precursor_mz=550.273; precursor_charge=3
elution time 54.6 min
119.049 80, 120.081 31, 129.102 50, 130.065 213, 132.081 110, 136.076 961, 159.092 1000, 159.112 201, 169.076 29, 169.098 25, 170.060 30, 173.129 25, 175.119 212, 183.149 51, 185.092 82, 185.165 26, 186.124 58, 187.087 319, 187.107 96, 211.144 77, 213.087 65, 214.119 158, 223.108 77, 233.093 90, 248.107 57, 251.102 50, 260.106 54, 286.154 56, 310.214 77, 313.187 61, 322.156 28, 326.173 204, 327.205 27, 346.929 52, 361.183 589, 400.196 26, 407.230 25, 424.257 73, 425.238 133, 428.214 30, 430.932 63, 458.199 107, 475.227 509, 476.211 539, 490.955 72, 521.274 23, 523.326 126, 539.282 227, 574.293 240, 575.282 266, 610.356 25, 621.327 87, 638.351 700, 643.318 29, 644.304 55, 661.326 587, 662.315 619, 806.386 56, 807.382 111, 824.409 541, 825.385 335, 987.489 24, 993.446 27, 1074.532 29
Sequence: DPIVNVWYSVNGER isolated at M+1
Probability: 60%
Next best: DPIVNVWYSVN(+0.98)GER (confidence 30%)
Species: Homo sapiens | Observed mass: 1647.797 Da (M+1 peak)
Explained peaks for the leading candidate: immonium Y at 136.076, immonium W at 159.092, int(SV-28) at 159.112, int(SV-18) at 169.098, y1 at 175.119, int(PI-28) at 183.149, a2 at 185.092, int(VN-28) at 186.124, int(SV) at 187.107, int(PI) at 211.144, b2 at 213.087, int(VN) at 214.119, int(YS-28) at 223.108, int(YS-18) at 233.093, int(YS) at 251.102, y2-18 at 286.154, int(PIV) at 310.214, int(VNV) at 313.187, b3 at 326.173, int(IVN) at 327.205, y3 at 361.183, int(NVW) at 400.196, b4-18 at 407.230, int(PIVN) at 424.257, b4 at 425.238, y4-17 at 458.199, y4 at 475.227, b5-18 at 521.274, int(PIVNV) at 523.326, b5 at 539.282, y5 at 574.293, a6 at 610.356, b6-17 at 621.327, b6 at 638.351, y6-18 at 643.318, y6-17 at 644.304, y6 at 661.326, y7-18 at 806.386, y7-18 isotope at 807.382, precursor^2+ at 824.409, b8 at 987.489, y8-17 at 993.446, b9 at 1074.532

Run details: Sampled organism(s): Homo sapiens. Enzyme used for proteolysis: trypsin. Fragmented by HCD.